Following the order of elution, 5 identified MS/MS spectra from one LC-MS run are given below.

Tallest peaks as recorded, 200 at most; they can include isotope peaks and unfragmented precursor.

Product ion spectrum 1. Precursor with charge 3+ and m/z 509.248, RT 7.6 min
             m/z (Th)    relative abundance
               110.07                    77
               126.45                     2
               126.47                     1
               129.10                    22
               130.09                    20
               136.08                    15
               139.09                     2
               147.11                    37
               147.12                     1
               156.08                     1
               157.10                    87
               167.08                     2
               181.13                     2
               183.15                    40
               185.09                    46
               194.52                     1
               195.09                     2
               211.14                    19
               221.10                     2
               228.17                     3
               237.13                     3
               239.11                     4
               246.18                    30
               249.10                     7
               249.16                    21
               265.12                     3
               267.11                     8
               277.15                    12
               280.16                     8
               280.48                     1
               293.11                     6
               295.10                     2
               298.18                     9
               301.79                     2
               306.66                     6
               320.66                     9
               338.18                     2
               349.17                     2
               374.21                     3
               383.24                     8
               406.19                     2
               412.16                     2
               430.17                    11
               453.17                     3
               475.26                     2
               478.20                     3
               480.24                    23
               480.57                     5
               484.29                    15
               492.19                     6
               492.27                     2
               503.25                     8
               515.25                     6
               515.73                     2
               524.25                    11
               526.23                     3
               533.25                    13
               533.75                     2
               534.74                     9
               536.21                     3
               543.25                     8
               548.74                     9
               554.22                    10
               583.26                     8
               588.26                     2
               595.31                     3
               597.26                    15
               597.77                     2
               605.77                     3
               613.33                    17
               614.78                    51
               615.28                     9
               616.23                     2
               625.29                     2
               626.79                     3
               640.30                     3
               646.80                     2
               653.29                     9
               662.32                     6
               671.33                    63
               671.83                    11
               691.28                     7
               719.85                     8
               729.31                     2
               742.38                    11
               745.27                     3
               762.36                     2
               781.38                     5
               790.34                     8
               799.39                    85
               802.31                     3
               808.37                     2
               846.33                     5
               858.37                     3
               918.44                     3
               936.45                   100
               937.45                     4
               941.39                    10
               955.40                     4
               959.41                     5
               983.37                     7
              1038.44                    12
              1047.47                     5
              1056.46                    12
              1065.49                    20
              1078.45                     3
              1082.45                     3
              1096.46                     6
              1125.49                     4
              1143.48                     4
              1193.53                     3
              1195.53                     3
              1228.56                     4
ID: SPLYEHGEETHVK (prob. 0.99)
Elemental formula: C67H100N18O23; Calculated monoisotopic mass: 1524.7209 Da; Share of listed intensity explained: 79%; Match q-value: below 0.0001; Measured neutral mass: 1524.722 Da
Fragment matches: 147.11 y1; 246.18 y2; 383.24 y3; 484.29 y4; 613.33 y5; 742.38 y6; 799.39 y7; 936.45 y8; 1065.49 y9; 533.25 y9(2+); 1228.56 y10; 614.78 y10(2+); 671.33 y11(2+); 719.85 y12(2+); 480.24 y12(3+); 185.09 b2; 298.18 b3; 1143.48 b10; 129.10 y1-H2O; 130.09 y1-NH3; 228.17 y2-H2O; 781.38 y7-H2O; 918.44 y8-H2O; 1047.47 y9-H2O; 524.25 y9-H2O(2+); 605.77 y10-H2O(2+); 662.32 y11-H2O(2+); 167.08 b2-H2O; 280.16 b3-H2O; 1125.49 b10-H2O; 157.10 a2; 503.25 prec-H2O(3+); 183.15 int(PL-CO); 195.09 int(HG); 211.14 int(PL); 221.10 int(TH-H2O); 237.13 int(HV); 239.11 int(TH); 249.10 int(EH-H2O); 249.16 int(LY-CO); 265.12 int(YE-CO); 267.11 int(EH); 277.15 int(LY); 293.11 int(YE); 338.18 int(THV); 374.21 int(PLY); 430.17 int(YEH); 453.17 int(EHGE); 543.25 int(LYEH); 110.07 imm H; 136.08 imm Y; 480.57 y12(3+) iso1; 533.75 y9(2+) iso1; 671.83 y11(2+) iso1

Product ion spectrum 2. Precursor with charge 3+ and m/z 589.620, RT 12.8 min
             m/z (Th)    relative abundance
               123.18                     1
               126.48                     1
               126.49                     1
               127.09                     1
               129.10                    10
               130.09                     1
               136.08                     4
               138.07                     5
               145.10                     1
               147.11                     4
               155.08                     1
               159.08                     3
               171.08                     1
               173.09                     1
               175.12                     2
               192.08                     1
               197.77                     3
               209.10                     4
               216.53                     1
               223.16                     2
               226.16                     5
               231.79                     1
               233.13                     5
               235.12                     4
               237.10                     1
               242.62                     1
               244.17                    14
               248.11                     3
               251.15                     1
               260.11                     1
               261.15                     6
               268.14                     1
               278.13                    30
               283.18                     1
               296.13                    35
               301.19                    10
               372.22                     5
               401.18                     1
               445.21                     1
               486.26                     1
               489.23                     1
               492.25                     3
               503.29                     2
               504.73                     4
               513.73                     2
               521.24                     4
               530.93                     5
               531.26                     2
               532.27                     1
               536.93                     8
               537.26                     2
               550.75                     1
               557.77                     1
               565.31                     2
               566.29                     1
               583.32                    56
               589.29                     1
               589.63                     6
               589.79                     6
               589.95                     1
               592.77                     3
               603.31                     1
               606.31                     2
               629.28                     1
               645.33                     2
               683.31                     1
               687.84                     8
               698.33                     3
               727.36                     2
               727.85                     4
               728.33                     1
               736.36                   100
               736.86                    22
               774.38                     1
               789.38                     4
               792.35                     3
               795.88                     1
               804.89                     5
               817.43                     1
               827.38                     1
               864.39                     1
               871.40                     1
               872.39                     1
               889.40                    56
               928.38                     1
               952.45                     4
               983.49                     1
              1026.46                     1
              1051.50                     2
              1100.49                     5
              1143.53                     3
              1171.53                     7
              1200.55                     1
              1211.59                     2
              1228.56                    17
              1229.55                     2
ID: SAHPYLDREDPNAGPK (prob. 0.99)
Elemental formula: C76H115N23O26; Calculated monoisotopic mass: 1765.8384 Da; Share of listed intensity explained: 65%; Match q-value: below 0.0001; Measured neutral mass: 1765.838 Da
Fragment matches: 147.11 y1; 244.17 y2; 301.19 y3; 372.22 y4; 486.26 y5; 583.32 y6; 827.38 y8; 983.49 y9; 492.25 y9(2+); 1211.59 y11; 606.31 y11(2+); 687.84 y12(2+); 736.36 y13(2+); 804.89 y14(2+); 536.93 y14(3+); 159.08 b2; 296.13 b3; 592.77 b10(2+); 129.10 y1-H2O; 130.09 y1-NH3; 226.16 y2-H2O; 283.18 y3-H2O; 566.29 y6-NH3; 727.36 y13-H2O(2+); 727.85 y13-NH3(2+); 795.88 y14-H2O(2+); 278.13 b3-H2O; 1051.50 b9-H2O; 268.14 a3; 127.09 int(GP-CO); 155.08 int(GP); 209.10 int(AH); 235.12 int(HP); 401.18 int(DRE); 489.23 int(PYLD); 774.38 int(PYLDRE); 136.08 imm Y; 537.26 y14(3+) iso1; 736.86 y13(2+) iso1

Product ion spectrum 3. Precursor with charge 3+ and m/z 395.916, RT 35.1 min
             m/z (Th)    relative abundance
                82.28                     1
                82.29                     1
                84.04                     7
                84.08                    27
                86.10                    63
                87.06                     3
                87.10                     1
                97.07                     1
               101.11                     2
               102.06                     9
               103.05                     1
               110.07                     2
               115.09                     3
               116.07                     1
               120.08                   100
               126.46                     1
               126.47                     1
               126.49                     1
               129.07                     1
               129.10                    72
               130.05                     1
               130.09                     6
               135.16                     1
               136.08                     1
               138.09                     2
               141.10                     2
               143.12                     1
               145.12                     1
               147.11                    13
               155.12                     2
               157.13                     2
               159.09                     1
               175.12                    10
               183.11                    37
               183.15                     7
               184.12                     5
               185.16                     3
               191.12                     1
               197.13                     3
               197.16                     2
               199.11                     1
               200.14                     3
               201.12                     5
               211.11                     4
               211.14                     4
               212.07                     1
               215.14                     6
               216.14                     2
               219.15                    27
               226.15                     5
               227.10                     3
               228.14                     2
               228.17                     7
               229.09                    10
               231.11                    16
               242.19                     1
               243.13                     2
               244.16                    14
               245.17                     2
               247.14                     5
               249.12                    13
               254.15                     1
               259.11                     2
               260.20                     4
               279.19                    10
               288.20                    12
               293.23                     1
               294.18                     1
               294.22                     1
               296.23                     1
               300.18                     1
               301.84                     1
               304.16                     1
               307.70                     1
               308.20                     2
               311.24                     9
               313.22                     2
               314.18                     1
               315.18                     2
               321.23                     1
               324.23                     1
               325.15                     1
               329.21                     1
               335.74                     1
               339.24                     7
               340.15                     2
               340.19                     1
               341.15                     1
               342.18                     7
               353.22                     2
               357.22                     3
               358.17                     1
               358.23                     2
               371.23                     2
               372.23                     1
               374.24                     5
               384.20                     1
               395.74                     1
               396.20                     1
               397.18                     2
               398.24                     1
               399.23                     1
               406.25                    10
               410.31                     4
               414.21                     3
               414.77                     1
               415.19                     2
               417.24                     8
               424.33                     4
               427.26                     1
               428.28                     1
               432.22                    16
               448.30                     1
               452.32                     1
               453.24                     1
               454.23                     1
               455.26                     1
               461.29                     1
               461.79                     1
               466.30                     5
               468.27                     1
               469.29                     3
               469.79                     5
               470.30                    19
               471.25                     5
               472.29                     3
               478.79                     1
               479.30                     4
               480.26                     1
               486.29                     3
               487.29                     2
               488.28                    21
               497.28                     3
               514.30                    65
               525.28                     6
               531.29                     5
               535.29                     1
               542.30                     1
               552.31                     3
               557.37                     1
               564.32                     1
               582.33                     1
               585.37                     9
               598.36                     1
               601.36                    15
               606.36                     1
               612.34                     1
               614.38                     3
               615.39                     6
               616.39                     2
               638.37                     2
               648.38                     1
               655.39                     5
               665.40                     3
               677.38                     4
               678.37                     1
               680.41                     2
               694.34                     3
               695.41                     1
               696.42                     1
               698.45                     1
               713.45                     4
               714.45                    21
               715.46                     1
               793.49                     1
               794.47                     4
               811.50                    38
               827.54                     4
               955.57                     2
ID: FVKPLLNNIK (prob. 0.99)
Elemental formula: C57H96N14O13; Calculated monoisotopic mass: 1184.7281 Da; Share of listed intensity explained: 55%; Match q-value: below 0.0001; Measured neutral mass: 1184.726 Da
Fragment matches: 147.11 y1; 260.20 y2; 374.24 y3; 488.28 y4; 601.36 y5; 714.45 y6; 811.50 y7; 406.25 y7(2+); 470.30 y8(2+); 247.14 b2; 472.29 b4; 585.37 b5; 698.45 b6; 129.10 y1-H2O; 130.09 y1-NH3; 357.22 y3-NH3; 471.25 y4-NH3; 794.47 y7-NH3; 461.79 y8-NH3(2+); 455.26 b4-NH3; 228.14 b4-NH3(2+); 398.24 b7-NH3(2+); 219.15 a2; 183.15 int(PL-CO); 211.14 int(PL); 226.15 int(KP); 228.17 int(VK); 229.09 int(NN); 324.23 int(PLL); 339.24 int(KPL); 342.18 int(LNN); 452.32 int(KPLL); 552.31 int(PLLNN); 665.40 int(PLLNNI); 84.08 imm K-NH3; 86.10 imm L/I; 87.06 imm N; 101.11 imm K; 120.08 imm F; 87.10 imm L/I iso1; 715.46 y6 iso1
Probable co-eluting peptide: KLWNLVQER (3+), giving 175.12 y1; 242.19 b2; 304.16 y2; 432.22 y3; 531.29 y4; 542.30 b4; 655.39 b5

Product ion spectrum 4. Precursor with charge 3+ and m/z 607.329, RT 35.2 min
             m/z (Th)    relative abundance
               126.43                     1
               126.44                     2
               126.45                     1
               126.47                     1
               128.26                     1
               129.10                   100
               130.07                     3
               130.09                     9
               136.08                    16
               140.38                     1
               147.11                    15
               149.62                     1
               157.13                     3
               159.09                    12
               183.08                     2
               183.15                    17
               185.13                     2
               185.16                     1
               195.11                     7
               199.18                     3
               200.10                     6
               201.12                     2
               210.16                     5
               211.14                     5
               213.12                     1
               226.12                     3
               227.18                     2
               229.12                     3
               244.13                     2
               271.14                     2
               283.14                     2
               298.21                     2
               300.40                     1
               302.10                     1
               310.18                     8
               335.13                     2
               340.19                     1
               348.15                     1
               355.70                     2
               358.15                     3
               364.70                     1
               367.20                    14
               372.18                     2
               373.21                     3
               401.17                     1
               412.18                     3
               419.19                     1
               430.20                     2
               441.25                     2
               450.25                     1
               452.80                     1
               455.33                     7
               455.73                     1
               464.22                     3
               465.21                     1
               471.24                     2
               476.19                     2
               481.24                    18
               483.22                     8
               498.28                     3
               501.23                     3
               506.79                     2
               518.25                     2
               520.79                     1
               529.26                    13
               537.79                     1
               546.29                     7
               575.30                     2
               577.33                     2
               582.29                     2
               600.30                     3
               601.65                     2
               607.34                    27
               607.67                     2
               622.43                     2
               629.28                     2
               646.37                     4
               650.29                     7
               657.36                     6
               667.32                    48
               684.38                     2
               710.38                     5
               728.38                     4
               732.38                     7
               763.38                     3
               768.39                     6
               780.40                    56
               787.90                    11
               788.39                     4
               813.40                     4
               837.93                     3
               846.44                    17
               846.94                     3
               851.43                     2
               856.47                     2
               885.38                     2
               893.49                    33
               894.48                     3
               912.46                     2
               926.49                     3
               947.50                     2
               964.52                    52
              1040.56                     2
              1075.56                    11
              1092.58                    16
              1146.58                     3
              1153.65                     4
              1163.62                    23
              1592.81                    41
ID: KVEGDKAQALLWNGYK (prob. 0.99)
Elemental formula: C83H130N22O24; Calculated monoisotopic mass: 1818.9628 Da; Share of listed intensity explained: 78%; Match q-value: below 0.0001; Measured neutral mass: 1818.965 Da
Fragment matches: 147.11 y1; 310.18 y2; 367.20 y3; 481.24 y4; 667.32 y5; 780.40 y6; 893.49 y7; 964.52 y8; 1092.58 y9; 1163.62 y10; 646.37 y11(2+); 732.38 y13(2+); 1592.81 y14; 846.44 y15(2+); 529.26 b5; 657.36 b6; 364.70 b7(2+); 520.79 b10(2+); 1153.65 b11; 577.33 b11(2+); 129.10 y1-H2O; 130.09 y1-NH3; 464.22 y4-NH3; 650.29 y5-NH3; 763.38 y6-NH3; 947.50 y8-NH3; 1075.56 y9-NH3; 1146.58 y10-NH3; 787.90 y14-H2O(2+); 788.39 y14-NH3(2+); 837.93 y15-NH3(2+); 210.16 b2-H2O; 211.14 b2-NH3; 340.19 b3-NH3; 710.38 b7-H2O; 355.70 b7-H2O(2+); 455.73 b9-NH3(2+); 601.65 prec-NH3(3+); 157.13 int(AL-CO); 185.13 int(AL); 199.18 int(LL-CO); 200.10 int(AQ); 201.12 int(VE-CO); 227.18 int(LL); 229.12 int(VE); 244.13 int(DK); 271.14 int(AQA); 298.21 int(ALL); 302.10 int(EGD); 335.13 int(NGY); 358.15 int(WNG); 372.18 int(GDKA); 401.17 int(VEGD); 136.08 imm Y; 159.09 imm W; 846.94 y15(2+) iso1

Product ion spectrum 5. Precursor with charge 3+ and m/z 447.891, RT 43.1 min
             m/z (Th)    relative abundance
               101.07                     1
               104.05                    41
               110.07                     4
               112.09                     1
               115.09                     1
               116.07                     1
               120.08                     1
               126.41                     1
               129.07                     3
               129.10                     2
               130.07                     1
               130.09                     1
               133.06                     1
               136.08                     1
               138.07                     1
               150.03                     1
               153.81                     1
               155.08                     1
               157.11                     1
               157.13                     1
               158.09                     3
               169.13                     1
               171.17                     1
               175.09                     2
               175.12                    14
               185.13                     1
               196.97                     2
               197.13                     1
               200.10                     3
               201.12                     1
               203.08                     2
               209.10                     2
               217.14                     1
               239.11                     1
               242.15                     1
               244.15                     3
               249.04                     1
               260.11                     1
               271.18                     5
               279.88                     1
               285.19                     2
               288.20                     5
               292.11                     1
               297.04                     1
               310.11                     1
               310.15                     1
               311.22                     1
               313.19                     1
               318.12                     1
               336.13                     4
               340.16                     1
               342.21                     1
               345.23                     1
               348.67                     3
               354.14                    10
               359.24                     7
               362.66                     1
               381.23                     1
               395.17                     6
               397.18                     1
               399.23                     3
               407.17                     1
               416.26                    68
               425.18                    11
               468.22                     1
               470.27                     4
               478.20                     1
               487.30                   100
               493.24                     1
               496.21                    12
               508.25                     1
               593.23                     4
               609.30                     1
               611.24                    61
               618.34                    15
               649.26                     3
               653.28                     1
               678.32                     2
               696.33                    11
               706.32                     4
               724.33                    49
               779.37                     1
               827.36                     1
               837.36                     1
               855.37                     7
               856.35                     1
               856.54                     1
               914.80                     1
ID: DTHAADLMAGALR (prob. 0.99)
Elemental formula: C55H92N18O19S; Calculated monoisotopic mass: 1340.6507 Da; Share of listed intensity explained: 93%; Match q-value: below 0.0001; Measured neutral mass: 1340.651 Da
Fragment matches: 175.12 y1; 288.20 y2; 359.24 y3; 416.26 y4; 487.30 y5; 244.15 y5(2+); 618.34 y6; 354.14 b3; 425.18 b4; 496.21 b5; 611.24 b6; 724.33 b7; 362.66 b7(2+); 855.37 b8; 157.11 y1-H2O; 158.09 y1-NH3; 271.18 y2-NH3; 342.21 y3-NH3; 399.23 y4-NH3; 470.27 y5-NH3; 336.13 b3-H2O; 407.17 b4-H2O; 478.20 b5-H2O; 593.23 b6-H2O; 706.32 b7-H2O; 837.36 b8-H2O; 397.18 a4; 468.22 a5; 696.33 a7; 101.07 int(AG-CO); 129.07 int(AG); 157.13 int(AL-CO); 175.09 int(MA-CO); 185.13 int(AL); 200.10 int(AGA); 203.08 int(MA); 209.10 int(HA); 239.11 int(TH); 242.15 int(GAL); 260.11 int(MAG); 310.15 int(THA); 313.19 int(AGAL); 395.17 int(HAAD); 104.05 imm M; 110.07 imm H; 112.09 imm R-NH3; 130.07 int(AG) iso1

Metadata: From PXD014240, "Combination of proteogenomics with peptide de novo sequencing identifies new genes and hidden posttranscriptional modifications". Sample organism: Sordaria macrospora. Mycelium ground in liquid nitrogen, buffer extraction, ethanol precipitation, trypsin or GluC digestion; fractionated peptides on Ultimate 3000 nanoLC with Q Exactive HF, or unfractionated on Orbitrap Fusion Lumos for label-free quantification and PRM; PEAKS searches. Experimental condition: strain: R19027 (wild type); genotype: wild type; genome: PRJNA391581; material: mycelium; time: 7 days; medium: BMM liquid medium; method: trypsin digestion, pH 8. The peptides result from digestion with trypsin.